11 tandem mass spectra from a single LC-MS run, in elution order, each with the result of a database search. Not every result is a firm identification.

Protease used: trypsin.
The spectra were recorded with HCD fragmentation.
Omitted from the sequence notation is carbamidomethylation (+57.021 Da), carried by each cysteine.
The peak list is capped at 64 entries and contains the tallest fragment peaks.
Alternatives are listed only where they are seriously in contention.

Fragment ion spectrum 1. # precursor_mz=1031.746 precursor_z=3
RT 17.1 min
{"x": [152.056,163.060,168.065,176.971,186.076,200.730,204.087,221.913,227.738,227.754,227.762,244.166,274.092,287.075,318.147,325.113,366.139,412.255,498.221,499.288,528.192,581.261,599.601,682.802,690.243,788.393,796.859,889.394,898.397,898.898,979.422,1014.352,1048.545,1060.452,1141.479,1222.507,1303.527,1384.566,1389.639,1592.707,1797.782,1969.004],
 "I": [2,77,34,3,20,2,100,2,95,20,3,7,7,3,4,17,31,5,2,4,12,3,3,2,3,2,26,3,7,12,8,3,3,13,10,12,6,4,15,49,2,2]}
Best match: VETGEN[Glycan:HexNAc2Hex8]CTSPAPK via the M+1 peak
ID confidence: highly likely, 90%
Explained peaks:
mz,ion
168.07,HexNAc-2H2O
186.08,HexNAc-H2O
204.09,HexNAc
244.17,y2
366.14,HexHexNAc
412.26,y4
498.22,b5-H2O
499.29,y5
528.19,Hex2HexNAc
581.26,y11++
796.86,Y1++
898.40,Y2++
898.90,Y2++ 13C
979.42,Y3++
1060.45,y10
1141.48,Y5++
1389.64,Y0
1592.71,Y1

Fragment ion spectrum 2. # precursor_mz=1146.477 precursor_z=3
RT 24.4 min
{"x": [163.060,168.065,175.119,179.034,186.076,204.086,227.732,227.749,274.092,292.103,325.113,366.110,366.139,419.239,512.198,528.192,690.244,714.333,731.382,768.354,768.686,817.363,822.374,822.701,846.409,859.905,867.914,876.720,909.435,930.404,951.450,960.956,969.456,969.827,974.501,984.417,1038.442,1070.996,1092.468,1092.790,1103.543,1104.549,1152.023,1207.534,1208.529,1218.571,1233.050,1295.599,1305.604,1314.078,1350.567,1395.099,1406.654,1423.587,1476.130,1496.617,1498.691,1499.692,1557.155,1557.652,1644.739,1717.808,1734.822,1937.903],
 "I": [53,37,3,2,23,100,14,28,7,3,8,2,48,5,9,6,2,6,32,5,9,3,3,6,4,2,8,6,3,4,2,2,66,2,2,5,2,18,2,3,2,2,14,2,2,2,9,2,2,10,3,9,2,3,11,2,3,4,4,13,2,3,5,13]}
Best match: INTTSDEKDPTNPFR with an N-glycan of about 1703 Da, composition not settled
ID confidence: highly likely, 90%
Explained peaks:
mz,ion
168.07,HexNAc-2H2O
175.12,y1
186.08,HexNAc-H2O
204.09,HexNAc
366.14,HexHexNAc
419.24,y3
528.19,Hex2HexNAc
714.33,Y2+++
731.38,y6
768.35,Y3+++
768.69,Y3+++ 13C
822.37,Y4+++
822.70,Y4+++ 13C
846.41,y7
867.91,Y0++
969.46,Y1++
974.50,y8
1071.00,Y2++
1103.54,y9
1104.55,y9 13C
1152.02,Y3++
1218.57,y10
1233.05,Y4++
1305.60,y11
1314.08,Y5++
1406.65,y12
1734.82,Y0
1937.90,Y1

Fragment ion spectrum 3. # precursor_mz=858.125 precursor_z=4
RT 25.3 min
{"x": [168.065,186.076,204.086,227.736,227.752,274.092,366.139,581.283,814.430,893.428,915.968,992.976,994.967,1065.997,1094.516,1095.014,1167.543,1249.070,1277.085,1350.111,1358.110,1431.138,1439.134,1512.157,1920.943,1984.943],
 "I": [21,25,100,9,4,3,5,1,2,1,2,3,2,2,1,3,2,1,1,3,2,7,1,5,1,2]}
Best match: unidentified

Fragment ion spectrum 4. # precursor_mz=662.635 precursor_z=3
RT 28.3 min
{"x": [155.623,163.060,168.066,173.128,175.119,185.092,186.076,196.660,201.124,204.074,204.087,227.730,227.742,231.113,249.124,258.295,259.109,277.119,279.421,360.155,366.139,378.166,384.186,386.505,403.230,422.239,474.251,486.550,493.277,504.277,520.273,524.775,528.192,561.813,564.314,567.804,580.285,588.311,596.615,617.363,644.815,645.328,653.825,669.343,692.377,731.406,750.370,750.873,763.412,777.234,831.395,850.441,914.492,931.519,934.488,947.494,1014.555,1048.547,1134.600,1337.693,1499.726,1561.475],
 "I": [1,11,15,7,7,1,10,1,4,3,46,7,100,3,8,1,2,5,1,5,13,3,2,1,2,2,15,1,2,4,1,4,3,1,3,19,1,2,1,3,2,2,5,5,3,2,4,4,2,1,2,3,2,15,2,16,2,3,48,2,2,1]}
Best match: SIN[Glycan:HexNAc2Hex4]LTLDR
ID confidence: highly likely, 90%
Explained peaks:
mz,ion
168.07,HexNAc-2H2O
173.13,a2
175.12,y1
186.08,HexNAc-H2O
201.12,b2
204.09,HexNAc
366.14,HexHexNAc
403.23,y3
504.28,y4
528.19,Hex2HexNAc
567.80,Y1++
617.36,y5
669.34,Y2++
731.41,y6
750.37,Y3++
750.87,Y3++ 13C
831.40,Y4++
931.52,Y0
1134.60,Y1
1499.73,Y3

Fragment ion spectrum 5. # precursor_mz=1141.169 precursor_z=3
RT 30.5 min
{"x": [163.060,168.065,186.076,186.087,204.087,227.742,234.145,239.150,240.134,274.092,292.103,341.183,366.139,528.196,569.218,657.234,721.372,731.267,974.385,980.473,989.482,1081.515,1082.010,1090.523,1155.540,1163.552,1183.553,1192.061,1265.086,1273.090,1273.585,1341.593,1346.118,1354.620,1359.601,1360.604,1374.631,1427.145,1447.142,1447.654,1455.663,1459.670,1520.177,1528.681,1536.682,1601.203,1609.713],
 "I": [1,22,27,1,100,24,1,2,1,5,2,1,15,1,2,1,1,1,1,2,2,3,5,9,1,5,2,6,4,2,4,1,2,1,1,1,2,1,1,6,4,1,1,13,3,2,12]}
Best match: QKDGDDEWTSVVVANVSK with an N-glycan of about 1445 Da, composition not settled
ID confidence: highly likely, 90%
Explained peaks:
mz,ion
168.07,HexNAc-2H2O
186.08,HexNAc-H2O
186.09,internal-AN
204.09,HexNAc
234.15,y2
239.15,b2-H2O
240.13,b2-NH3
366.14,HexHexNAc
528.20,Hex2HexNAc
974.39,b8
1090.52,Y1++
1163.55,Y1+Fuc++
1192.06,Y2++
1265.09,Y2+Fuc++
1273.09,Y3++
1273.59,Y3++ 13C
1360.60,b12
1459.67,b13

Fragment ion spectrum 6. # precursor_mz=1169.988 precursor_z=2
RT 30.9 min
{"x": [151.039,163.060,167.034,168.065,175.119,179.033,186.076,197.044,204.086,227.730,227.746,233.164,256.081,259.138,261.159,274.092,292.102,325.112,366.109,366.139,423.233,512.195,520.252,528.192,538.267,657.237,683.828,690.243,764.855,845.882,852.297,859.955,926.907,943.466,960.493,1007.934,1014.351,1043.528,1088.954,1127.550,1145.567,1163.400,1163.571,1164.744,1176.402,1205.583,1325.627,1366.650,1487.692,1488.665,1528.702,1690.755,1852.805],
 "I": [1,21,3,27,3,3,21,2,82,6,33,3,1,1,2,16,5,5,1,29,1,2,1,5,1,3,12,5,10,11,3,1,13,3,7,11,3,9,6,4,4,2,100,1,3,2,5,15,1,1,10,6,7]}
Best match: FLYNFTR, glycosylated (about 1378 Da of glycan, composition uncertain)
ID confidence: highly likely, 90%
Explained peaks:
mz,ion
168.07,HexNAc-2H2O
175.12,y1
186.08,HexNAc-H2O
204.09,HexNAc
233.16,a2
259.14,y2-NH3
261.16,b2
366.14,HexHexNAc
423.23,y3
520.25,b4-H2O
528.19,Hex2HexNAc
538.27,b4
683.83,Y2++
764.86,Y3++
845.88,Y4++
926.91,Y5++
960.49,Y0
1163.57,Y1
1366.65,Y2
1528.70,Y3
1690.76,Y4
1852.81,Y5

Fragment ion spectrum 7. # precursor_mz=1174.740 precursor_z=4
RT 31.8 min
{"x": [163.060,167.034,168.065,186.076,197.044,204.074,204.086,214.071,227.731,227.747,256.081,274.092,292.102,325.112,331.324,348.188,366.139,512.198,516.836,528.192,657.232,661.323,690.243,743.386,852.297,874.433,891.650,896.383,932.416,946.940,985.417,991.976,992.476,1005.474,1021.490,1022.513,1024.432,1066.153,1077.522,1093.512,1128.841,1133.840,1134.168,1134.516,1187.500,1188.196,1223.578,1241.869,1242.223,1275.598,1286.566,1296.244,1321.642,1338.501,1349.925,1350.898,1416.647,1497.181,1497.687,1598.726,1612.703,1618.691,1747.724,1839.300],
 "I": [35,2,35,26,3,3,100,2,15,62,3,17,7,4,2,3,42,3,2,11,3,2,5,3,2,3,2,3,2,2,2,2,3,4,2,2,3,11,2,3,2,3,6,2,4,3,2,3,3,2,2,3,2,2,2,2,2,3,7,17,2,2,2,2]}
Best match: KIDGDTIMFSNVQESSSAVYQCNASNK carrying about 1703 Da of N-glycan of unsettled composition
ID confidence: highly likely, 90%
Explained peaks:
mz,ion
168.07,HexNAc-2H2O
186.08,HexNAc-H2O
204.09,HexNAc
348.19,y3
366.14,HexHexNAc
528.19,Hex2HexNAc
661.32,b12++
743.39,b7
874.43,b8
946.94,b18-H2O++
1005.47,b19++
1021.49,b9
1066.15,Y1+++
1133.84,Y2+++
1134.17,Y2+++ 13C
1241.87,Y4+++
1321.64,b12
1497.18,Y0++
1497.69,Y0++ 13C
1598.73,Y1++

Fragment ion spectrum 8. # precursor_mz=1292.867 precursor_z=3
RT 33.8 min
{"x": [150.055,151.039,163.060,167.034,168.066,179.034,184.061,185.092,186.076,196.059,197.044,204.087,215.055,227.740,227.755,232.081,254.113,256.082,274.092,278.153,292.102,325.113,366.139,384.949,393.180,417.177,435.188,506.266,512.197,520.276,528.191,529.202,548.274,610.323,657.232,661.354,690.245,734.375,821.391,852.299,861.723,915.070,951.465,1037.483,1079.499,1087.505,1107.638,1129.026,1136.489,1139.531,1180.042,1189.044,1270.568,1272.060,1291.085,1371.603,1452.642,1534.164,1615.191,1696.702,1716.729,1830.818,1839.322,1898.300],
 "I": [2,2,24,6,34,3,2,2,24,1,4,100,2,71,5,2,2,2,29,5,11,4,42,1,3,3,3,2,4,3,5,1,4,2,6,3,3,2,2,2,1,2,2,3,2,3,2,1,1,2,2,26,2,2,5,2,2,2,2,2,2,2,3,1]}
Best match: SPSYIICNTTSSEEVLDMK plus an N-glycan near 1703 Da; its composition is open
ID confidence: highly likely, 90%
Explained peaks:
mz,ion
168.07,HexNAc-2H2O
185.09,b2
186.08,HexNAc-H2O
204.09,HexNAc
254.11,b3-H2O
278.15,y2
366.14,HexHexNAc
393.18,y3
417.18,b4-H2O
435.19,b4
506.27,y4
520.28,a5
528.19,Hex2HexNAc
548.27,b5
661.35,b6
734.38,y6
821.39,b7
1037.48,y9
1087.51,Y0++
1189.04,Y1++
1371.60,Y3++
1452.64,Y4++

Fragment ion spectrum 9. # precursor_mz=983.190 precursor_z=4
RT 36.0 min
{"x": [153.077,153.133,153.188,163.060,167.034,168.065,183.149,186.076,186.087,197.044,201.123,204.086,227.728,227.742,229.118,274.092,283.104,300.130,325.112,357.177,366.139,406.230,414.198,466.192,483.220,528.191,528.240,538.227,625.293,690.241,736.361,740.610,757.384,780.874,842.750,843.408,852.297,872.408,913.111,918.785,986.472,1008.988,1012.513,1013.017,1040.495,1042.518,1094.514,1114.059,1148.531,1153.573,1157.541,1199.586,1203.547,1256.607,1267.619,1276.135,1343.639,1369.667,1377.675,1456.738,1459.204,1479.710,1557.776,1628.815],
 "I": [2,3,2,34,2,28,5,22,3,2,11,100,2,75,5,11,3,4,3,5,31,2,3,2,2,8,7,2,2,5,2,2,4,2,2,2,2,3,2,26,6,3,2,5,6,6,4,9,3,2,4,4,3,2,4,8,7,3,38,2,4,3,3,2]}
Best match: DLQGNPIANATISVDGIDHDVTSAK, glycosylated (about 1378 Da of glycan, composition uncertain)
ID confidence: highly likely, 90%
Explained peaks:
mz,ion
168.07,HexNAc-2H2O
186.08,HexNAc-H2O
186.09,internal-QG
201.12,a2
204.09,HexNAc
229.12,b2
300.13,internal-QGN
357.18,b3
366.14,HexHexNAc
406.23,y4
414.20,b4
528.19,Hex2HexNAc
528.24,b5
625.29,b6
757.38,y7
872.41,y8
918.79,Y1+++
986.47,Y2+++
1012.51,y20++
1013.02,y20++ 13C
1040.50,Y3+++
1042.52,y10
1094.51,Y4+++
1148.53,Y5+++
1153.57,y23-NH3++
1157.54,y11
1256.61,y12
1276.14,Y0++
1343.64,y13
1456.74,y14
1557.78,y15
1628.82,y16

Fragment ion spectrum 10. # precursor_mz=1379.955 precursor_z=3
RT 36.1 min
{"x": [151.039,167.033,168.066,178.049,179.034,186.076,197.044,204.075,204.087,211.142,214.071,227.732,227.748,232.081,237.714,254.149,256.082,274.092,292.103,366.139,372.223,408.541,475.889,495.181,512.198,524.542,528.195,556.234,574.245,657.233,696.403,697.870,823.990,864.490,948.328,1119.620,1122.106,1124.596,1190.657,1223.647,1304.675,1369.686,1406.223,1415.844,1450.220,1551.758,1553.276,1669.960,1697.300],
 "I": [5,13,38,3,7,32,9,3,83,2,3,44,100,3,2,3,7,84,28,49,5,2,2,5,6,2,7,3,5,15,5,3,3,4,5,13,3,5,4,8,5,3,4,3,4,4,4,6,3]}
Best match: not identified

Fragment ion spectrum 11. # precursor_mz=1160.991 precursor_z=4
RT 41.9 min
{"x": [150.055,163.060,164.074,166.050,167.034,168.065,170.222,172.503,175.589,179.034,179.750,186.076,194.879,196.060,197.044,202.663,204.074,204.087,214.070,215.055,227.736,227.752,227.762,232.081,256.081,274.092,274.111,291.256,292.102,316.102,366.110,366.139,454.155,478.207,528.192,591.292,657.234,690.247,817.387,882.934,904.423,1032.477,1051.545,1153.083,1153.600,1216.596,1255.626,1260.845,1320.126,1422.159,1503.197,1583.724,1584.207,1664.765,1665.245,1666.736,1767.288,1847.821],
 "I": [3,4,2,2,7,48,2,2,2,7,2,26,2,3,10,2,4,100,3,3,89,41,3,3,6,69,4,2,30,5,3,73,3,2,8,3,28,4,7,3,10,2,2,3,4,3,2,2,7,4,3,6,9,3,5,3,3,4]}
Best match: SLGEVN[Glycan:HexNAc4Hex5NeuAc2]FTATAEALQSPELCGNK
ID confidence: highly likely, 90%
Explained peaks:
mz,ion
168.07,HexNAc-2H2O
186.08,HexNAc-H2O
204.09,HexNAc
274.09,NeuAc-H2O
292.10,NeuAc
366.14,HexHexNAc
478.21,y4
528.19,Hex2HexNAc
591.29,y5
657.23,HexHexNAcNeuAc
817.39,y7
904.42,y8
1032.48,y9
1216.60,y11
1320.13,Y1++
1583.72,Y4++